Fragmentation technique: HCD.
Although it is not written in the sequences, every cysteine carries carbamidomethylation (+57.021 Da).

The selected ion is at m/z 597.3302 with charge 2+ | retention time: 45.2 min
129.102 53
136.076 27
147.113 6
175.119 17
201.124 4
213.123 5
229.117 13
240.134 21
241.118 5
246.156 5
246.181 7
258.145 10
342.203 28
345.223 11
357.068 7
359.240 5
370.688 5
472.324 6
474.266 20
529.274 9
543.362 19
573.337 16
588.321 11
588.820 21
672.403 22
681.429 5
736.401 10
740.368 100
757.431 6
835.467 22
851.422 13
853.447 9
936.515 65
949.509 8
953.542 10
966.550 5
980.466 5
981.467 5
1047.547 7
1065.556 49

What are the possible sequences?
* KETYEALLAR: firm

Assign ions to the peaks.
175.119 y1 +R, 246.156 y2 +A, 359.240 y3 +L, 472.324 y4 +L, 543.362 y5 +A, 672.403 y6 +E, 835.467 y7 +Y, 936.515 y8 +T, 1065.556 y9 +E, 258.145 b2 +KE, 1047.547 y9-H2O, 240.134 b2-H2O, 241.118 b2-NH3, 588.321 parent-H2O²⁺, 588.820 parent-NH3²⁺, 136.076 imm Y